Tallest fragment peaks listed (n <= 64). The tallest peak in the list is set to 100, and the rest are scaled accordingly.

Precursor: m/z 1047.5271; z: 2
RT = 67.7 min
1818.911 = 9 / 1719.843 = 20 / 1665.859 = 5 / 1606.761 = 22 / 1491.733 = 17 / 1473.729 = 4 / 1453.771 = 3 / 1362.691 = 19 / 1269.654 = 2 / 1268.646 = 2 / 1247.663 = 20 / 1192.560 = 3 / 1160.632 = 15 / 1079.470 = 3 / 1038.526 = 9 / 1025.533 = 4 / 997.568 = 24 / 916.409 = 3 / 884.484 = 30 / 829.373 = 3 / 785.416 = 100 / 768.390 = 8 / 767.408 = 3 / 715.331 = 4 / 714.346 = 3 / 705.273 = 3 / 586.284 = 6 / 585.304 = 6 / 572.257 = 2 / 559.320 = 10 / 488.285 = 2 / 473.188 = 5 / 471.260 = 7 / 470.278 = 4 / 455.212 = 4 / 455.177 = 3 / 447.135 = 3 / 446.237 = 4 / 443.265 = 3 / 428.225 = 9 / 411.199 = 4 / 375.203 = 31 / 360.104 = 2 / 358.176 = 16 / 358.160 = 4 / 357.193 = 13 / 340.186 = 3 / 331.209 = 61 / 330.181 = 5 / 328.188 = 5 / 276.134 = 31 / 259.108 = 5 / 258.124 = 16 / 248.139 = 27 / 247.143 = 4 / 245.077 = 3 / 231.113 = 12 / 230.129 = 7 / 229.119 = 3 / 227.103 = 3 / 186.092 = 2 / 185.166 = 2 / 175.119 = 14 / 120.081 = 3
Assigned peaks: y1+ +R (175.119), y3+ +GV (331.209), y4+ +D (446.237), y5+ +L (559.320), y7+ +PE (785.416), y8+ +V (884.484), y9+ +L (997.568), y10+ +Y (1160.632), y11+ +S (1247.663), y12+ +D (1362.691), y13+ +E (1491.733), y14+ +D (1606.761), y15+ +L (1719.843), y16+ +V (1818.911), b2+ +QF (276.134), b3+ +V (375.203), b4+ +L (488.285), y4-H2O+ (428.225), y7-H2O+ (767.408), y7-NH3+ (768.390), y13-H2O+ (1473.729), b2-H2O+ (258.124), b2-NH3+ (259.108), b3-H2O+ (357.193), b3-NH3+ (358.176), b4-H2O+ (470.278), b4-NH3+ (471.260), b5-H2O+ (585.304), b5-NH3+ (586.284), b6-H2O+ (714.346), b6-NH3+ (715.331), b7-H2O+ (829.373), b8-H2O+ (916.409), b9-H2O+ (1079.470), b10-H2O+ (1192.560), a2+ (248.139), p-H2O++ (1038.526), internal PE (227.103), internal LD (229.119), internal DE (245.077), internal FV (247.143), internal VLD (328.188), internal PEL (340.186), internal LDE (358.160), internal DED (360.104), internal DEDS (447.135), internal PELD (455.212), internal LDED (473.188), imm(F) (120.081)
Hits:
1) QFVLDEDSYLVPELDGVR (99%)
Modified residues: none
Molecular formula: C94H144N22O32
Theoretical neutral mass: 2093.0317 Da
Precursor mass error: +3.8 ppm
Explained intensity: 91%
Cleavages seen: 14 of 17
Observed mass: 2093.040 Da

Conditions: The sample material stems from Homo sapiens. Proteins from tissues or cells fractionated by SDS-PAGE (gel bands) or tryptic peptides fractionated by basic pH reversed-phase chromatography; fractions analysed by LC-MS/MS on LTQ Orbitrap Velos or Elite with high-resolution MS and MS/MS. The sample: clinical group: histologically normal; time: adult; material: monocytes; extract: basic reversed-phase peptide fractionation; method: basic reversed-phase fractionation, LTQ Orbitrap Elite; fraction: 08. The method of fragmentation was HCD.